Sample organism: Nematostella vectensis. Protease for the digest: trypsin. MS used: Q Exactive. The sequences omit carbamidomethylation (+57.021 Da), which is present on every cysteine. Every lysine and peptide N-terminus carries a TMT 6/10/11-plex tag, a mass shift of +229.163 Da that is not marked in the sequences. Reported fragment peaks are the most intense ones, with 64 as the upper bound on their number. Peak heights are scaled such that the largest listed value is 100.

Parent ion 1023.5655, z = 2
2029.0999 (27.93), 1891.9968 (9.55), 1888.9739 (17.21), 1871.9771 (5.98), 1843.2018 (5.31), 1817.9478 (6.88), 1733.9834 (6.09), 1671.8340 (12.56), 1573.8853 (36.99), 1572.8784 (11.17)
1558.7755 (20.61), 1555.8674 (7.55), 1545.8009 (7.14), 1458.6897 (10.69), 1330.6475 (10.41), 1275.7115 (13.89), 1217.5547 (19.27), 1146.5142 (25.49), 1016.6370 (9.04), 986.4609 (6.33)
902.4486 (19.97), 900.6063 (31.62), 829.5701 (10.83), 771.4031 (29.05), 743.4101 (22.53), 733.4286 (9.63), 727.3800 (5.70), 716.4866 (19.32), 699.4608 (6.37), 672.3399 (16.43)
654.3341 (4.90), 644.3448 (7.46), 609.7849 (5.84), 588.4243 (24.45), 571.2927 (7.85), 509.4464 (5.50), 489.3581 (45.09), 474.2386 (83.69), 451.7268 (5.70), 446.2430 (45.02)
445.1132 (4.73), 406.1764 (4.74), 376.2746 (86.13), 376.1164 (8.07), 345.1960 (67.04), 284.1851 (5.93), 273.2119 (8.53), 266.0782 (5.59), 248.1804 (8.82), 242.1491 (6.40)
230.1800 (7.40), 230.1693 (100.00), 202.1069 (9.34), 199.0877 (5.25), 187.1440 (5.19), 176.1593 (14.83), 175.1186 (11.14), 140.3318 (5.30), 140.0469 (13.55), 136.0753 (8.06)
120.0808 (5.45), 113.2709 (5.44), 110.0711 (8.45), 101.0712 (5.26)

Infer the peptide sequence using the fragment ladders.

The neutral mass of the precursor (m/z 1023.5655, 2+) is 2045.116 Da.

y-ion series, C-terminus onward, starting at 19.018 (water plus a proton):
y1 376.2746: +357.2568 = K(+229.16)
y2 489.3581: +113.0835 = L/I
y3 588.4243: +99.0662 = V
y4 716.4866: +128.0623 = Q
y5 829.5701: +113.0835 = L/I
y6 900.6063: +71.0362 = A
y(n) 1275.7115: +375.1052 = a gap (residues unknown)
y(n) 1572.8784: +297.1669 = a gap (residues unknown)
Subtract the last y ion from the whole peptide (MH+): 473.25 = a gap that may be D + E, or M(+15.99) + P, after taking off the terminal +229.16 (this step gives no order)

b series (read from the N-terminus; start 1.007, a proton):
b1 345.1960: +344.1887 = D with the terminal +229.16
b2 474.2386: +129.0426 = E
b3 571.2927: +97.0541 = P
b4 672.3399: +101.0472 = T
b5 771.4031: +99.0632 = V
b6 902.4486: +131.0455 = M
b8 1146.5142: +244.0656 = a gap that may be D + E (this step gives no order)
b9 1217.5547: +71.0405 = A
b10 1330.6475: +113.0928 = L/I
b11 1458.6897: +128.0422 = Q
Last b ion to MH+ minus water: 569.42 = a gap (residues unknown)

Partial sequence: DEPTVM[244.0656 Da]ALQVLK. Each L may be isoleucine.

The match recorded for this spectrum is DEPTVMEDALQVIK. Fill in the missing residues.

ED accounts for the 244.0656 gap (calc. 244.070).
The whole peptide comes to 2045.112 Da, against 2045.116 measured.

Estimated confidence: 99%
Annotated peaks:
101.0712  imm(Q)
230.1693  cleaved tag
242.1491  int(LQ)
345.1960  b1+
376.1164  int(MED)
376.2746  y1+
446.2430  a2+
474.2386  b2+
489.3581  y2+
571.2927  b3+
588.4243  y3+
644.3448  a4+
654.3341  b4-H2O+
672.3399  b4+
699.4608  y4-NH3+
716.4866  y4+
743.4101  a5+
771.4031  b5+
829.5701  y5+
900.6063  y6+
902.4486  b6+
1146.5142  b8+
1217.5547  b9+
1275.7115  y9+
1330.6475  b10+
1458.6897  b11+
1555.8674  y12-NH3+
1572.8784  y12+